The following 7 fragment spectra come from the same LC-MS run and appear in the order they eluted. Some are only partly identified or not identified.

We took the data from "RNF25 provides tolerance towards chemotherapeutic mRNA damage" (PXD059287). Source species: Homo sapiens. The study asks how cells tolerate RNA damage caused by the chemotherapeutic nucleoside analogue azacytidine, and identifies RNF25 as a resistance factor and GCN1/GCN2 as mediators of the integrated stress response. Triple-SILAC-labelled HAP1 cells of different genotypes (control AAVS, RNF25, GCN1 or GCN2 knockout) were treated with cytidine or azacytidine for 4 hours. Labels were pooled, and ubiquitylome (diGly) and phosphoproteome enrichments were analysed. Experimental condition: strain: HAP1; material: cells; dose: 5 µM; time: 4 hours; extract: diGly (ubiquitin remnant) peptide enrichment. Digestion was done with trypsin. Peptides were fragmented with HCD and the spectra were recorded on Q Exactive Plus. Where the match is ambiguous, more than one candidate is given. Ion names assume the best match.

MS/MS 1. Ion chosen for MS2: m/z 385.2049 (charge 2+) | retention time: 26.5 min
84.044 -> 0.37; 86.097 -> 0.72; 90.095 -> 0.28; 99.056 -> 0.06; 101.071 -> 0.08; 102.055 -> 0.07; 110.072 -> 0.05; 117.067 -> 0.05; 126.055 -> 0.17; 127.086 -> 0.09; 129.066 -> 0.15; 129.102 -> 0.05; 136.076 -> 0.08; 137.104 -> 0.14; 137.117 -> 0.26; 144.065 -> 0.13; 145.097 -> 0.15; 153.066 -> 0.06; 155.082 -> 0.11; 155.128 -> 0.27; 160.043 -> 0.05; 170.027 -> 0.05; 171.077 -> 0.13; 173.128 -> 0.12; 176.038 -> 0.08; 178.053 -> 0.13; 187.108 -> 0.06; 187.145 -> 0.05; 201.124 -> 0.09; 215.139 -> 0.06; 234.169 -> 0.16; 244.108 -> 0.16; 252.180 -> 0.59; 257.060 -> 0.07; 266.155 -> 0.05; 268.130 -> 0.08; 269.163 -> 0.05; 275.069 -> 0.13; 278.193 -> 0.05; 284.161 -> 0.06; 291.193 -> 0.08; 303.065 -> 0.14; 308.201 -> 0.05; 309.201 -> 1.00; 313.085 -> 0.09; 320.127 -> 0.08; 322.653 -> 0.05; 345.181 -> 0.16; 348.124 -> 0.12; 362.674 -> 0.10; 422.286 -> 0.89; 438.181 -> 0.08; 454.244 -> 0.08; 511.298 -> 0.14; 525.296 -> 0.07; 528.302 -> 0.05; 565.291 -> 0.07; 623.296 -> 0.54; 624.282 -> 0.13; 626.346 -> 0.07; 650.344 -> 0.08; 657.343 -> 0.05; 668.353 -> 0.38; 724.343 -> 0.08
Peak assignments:
mz,ion
155.128,y1 +K[+8.0142]
252.180,y2 +P
187.108,b2 +VS
284.161,b3 +P
137.117,y1-H2O
234.169,y2-H2O
565.291,y5-H2O
Peptide call: VSPM[+15.9949]SPK[+8.0142]
Confidence: 0.40
Alternative assignments: none found

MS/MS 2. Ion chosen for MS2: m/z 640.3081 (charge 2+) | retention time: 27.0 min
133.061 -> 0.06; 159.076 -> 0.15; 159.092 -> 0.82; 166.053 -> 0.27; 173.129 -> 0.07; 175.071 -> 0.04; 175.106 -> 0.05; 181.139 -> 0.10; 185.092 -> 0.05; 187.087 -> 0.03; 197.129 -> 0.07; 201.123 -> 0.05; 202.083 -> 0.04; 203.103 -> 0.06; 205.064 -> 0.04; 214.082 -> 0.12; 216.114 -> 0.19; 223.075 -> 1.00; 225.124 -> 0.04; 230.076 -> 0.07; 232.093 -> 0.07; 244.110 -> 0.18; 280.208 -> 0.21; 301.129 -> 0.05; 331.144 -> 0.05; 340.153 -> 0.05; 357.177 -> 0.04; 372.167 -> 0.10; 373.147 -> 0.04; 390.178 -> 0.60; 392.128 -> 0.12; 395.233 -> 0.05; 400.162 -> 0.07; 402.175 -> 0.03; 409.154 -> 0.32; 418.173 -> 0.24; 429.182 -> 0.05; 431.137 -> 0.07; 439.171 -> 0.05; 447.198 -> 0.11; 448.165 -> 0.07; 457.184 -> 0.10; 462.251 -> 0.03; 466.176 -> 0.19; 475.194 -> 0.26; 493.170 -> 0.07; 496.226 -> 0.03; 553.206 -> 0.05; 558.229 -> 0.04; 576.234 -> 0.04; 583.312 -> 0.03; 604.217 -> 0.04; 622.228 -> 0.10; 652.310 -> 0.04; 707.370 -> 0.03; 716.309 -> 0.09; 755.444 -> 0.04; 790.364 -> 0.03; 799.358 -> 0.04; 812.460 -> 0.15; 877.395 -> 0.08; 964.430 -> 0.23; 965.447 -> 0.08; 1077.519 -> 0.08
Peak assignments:
mz,ion
181.139,y1 +R[+6.0201]
790.364,y6
877.395,y7 +S
964.430,y8 +S
1077.519,y9 +I
203.103,b2 +TT
185.092,b2-H2O
175.106,a2
Peptide call: TTISSTSEYER[+6.0201]
Confidence: 0.70
Alternative assignments: none found

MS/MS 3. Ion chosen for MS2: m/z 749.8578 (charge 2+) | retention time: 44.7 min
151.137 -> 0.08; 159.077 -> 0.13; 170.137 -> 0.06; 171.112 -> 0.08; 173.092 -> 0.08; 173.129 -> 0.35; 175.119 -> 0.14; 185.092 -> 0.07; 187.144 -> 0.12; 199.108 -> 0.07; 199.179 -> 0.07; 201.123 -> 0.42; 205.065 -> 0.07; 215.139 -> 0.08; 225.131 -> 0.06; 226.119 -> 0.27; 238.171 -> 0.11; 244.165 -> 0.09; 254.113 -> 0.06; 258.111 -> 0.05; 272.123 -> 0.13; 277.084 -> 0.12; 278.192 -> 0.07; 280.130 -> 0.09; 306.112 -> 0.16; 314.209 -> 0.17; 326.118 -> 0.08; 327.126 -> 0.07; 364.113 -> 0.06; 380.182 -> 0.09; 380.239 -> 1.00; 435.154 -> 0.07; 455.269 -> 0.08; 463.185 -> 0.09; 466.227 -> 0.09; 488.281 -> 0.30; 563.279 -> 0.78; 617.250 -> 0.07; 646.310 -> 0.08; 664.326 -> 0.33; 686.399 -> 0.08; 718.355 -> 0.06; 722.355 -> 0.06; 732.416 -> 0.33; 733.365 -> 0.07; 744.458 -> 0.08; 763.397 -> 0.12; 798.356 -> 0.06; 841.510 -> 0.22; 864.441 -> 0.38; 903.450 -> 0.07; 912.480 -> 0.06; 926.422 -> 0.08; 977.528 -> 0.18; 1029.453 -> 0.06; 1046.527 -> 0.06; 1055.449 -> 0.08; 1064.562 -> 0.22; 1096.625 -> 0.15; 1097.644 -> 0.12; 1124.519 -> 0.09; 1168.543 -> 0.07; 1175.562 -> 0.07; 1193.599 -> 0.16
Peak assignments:
mz,ion
151.137,y1 +K[+4.0251]
238.171,y2 +S
466.227,y3 +C[+125.0477]
563.279,y4 +P
664.326,y5 +T
763.397,y6 +V
864.441,y7 +T
977.528,y8 +L
1064.562,y9 +S
1193.599,y10 +E
159.077,b2 +TG
306.112,b3 +M[+15.9949]
435.154,b4 +E
646.310,y5-H2O
314.209,int LTV
Peptide call: TGM[+15.9949]ESLTVTPC[+125.0477]SK[+4.0251]
Confidence: 0.90
Alternative assignments: none found

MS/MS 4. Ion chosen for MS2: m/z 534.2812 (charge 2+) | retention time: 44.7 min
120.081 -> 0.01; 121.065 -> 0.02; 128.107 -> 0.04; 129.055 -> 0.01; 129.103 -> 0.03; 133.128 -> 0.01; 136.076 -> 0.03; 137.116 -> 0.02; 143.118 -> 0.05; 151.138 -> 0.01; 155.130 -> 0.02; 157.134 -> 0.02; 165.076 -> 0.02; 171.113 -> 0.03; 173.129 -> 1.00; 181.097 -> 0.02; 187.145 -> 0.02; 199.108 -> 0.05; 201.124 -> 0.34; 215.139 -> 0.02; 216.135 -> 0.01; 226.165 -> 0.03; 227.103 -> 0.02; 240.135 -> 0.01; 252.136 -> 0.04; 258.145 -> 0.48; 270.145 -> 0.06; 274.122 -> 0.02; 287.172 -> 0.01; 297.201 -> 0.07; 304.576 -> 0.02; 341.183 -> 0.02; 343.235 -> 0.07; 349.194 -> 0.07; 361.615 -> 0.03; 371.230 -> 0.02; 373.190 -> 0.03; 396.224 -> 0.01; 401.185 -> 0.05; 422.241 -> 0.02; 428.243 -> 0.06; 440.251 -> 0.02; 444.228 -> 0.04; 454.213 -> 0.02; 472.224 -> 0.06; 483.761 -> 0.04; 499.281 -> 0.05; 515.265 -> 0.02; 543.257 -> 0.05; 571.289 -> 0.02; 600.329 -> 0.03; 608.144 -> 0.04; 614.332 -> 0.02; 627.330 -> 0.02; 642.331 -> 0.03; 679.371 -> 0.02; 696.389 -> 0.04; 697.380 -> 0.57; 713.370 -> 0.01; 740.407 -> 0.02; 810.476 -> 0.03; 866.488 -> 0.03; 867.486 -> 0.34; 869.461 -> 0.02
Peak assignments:
mz,ion
151.138,y1 +K[+4.0251]
627.330,y5
740.407,y6 +L
869.461,y7 +E
483.761,y8 2+ +P
199.108,b2 +TP
133.128,y1-H2O
181.097,b2-H2O
171.113,a2
120.081,Imm-F
Peptide call: TPELAEEFK[+4.0251]
Confidence: 0.65
Alternative assignments: none found

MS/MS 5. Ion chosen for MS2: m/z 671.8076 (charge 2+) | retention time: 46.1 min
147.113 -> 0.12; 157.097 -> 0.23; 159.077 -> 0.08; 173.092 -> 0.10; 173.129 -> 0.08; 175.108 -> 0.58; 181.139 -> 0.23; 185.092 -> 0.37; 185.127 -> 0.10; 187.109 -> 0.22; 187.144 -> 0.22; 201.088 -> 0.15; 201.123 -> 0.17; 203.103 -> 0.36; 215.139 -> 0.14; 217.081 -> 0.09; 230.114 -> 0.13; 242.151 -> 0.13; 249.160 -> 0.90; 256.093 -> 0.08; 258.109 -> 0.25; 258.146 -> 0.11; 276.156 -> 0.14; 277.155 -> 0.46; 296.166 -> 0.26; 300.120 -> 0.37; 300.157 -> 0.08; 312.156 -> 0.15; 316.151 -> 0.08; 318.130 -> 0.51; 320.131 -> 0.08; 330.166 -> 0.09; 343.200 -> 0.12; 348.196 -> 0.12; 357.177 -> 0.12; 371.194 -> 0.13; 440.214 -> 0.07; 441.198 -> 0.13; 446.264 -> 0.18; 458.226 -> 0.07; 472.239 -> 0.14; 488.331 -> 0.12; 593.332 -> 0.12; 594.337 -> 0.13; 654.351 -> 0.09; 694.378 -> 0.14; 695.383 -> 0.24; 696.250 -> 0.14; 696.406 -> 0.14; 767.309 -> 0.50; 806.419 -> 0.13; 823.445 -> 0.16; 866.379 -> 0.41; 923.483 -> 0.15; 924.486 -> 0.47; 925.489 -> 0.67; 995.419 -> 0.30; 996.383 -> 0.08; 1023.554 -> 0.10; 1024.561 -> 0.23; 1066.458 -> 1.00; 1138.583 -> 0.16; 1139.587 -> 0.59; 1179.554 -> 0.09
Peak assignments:
mz,ion
181.139,y1 +R[+6.0201]
296.166,y2 +D
767.309,y6
866.379,y7 +V
995.419,y8 +E
1066.458,y9 +A
277.155,b2 +YL
348.196,b3 +A
249.160,a2
300.157,int AEV
371.194,int AEVA
Peptide call: YLAEVAC[+125.0477]GDDR[+6.0201]
Confidence: 0.90
Alternative assignments: none found

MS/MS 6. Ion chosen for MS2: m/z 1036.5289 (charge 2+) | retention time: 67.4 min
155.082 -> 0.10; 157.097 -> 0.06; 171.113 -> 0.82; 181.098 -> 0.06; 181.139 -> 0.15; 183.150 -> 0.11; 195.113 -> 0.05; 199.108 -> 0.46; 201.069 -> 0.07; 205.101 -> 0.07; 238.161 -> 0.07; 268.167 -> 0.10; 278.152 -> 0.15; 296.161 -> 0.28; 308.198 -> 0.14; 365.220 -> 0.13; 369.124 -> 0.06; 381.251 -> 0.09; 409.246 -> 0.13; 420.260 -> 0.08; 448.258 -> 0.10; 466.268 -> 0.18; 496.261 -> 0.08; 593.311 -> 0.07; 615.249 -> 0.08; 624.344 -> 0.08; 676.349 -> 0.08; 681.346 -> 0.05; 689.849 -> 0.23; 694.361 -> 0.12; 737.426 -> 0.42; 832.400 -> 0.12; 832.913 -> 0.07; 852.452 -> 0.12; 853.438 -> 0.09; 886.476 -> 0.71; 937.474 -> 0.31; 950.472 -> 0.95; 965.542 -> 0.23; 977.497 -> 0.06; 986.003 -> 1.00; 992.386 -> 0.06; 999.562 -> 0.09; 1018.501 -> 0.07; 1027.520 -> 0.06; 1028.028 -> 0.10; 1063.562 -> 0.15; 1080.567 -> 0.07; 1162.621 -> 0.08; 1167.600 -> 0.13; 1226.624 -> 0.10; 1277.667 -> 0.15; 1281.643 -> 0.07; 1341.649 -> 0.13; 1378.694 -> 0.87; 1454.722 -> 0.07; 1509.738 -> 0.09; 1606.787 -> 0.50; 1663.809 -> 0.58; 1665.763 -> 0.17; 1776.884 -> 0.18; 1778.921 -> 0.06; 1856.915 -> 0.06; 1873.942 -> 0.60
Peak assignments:
mz,ion
181.139,y1 +R[+6.0201]
624.344,y5
737.426,y6 +L
852.452,y7 +D
965.542,y8 +I
1080.567,y9 +D
1167.600,y10 +S
1281.643,y11 +N
1378.694,y12 +P
689.849,y12 2+
1509.738,y13 +M
1606.787,y14 +P
1663.809,y15 +G
832.400,y15 2+
1776.884,y16 +L
1873.942,y17 +P
937.474,y17 2+
986.003,y18 2+ +P
199.108,b2 +TP
296.161,b3 +P
409.246,b4 +L
466.268,b5 +G
694.361,b7 +PM
681.346,y12-NH3 2+
1856.915,y17-NH3
977.497,y18-NH3 2+
181.098,b2-H2O
278.152,b3-H2O
448.258,b5-H2O
676.349,b7-H2O
171.113,a2
268.167,a3
381.251,a4
1027.520,p-H2O 2+
155.082,int GP
195.113,int PP
308.198,int PPL
365.220,int PPLG
496.261,int PLGPM
593.311,int PPLGPM
1028.028,p-H2O 2+ isotope
Peptide call: TPPLGPMPNSDIDLSNLER[+6.0201]
Confidence: 0.99
Alternative assignments: none found

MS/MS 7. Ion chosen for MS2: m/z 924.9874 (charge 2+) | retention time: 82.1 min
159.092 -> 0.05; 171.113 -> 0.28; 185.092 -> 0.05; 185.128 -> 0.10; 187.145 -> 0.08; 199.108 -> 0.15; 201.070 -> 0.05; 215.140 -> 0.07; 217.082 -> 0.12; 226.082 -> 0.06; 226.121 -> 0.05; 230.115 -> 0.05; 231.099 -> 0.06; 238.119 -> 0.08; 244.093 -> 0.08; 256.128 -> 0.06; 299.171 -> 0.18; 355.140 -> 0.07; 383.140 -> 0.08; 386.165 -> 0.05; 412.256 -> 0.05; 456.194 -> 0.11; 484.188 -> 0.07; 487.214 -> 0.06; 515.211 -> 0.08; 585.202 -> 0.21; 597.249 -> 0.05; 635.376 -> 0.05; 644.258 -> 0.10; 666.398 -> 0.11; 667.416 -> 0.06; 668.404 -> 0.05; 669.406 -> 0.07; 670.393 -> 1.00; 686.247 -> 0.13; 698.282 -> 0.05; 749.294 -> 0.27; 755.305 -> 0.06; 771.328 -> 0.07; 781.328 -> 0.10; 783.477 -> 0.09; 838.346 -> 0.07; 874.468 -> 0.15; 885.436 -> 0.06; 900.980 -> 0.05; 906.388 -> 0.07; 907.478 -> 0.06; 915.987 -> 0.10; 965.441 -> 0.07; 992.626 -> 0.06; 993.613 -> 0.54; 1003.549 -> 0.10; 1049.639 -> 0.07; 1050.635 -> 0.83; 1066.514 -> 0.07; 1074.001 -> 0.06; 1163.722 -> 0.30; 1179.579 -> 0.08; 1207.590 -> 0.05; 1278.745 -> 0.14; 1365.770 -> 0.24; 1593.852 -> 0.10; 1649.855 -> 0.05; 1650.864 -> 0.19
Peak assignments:
mz,ion
185.128,y1 +R[+10.0083]
670.393,y5
783.477,y6 +I
993.613,y8 +PL
1050.635,y9 +G
1163.722,y10 +L
1278.745,y11 +D
1365.770,y12 +S
1593.852,y13 +C[+125.0477]
1650.864,y14 +G
874.468,y15 2+ +P
199.108,b2 +TP
256.128,b3 +G
484.188,b4 +C[+125.0477]
686.247,b6 +SD
1179.579,b11
238.119,b3-H2O
781.328,b7-H2O
838.346,b8-H2O
171.113,a2
456.194,a4
915.987,p-H2O 2+
226.121,int PQ
383.140,int PGC[+125.0477]
585.202,int PGC[+125.0477]SD
698.282,int PGC[+125.0477]SDL
Peptide call: TPGC[+125.0477]SDLGPLIPQFLR[+10.0083]
Confidence: 0.90
Alternative assignments: none found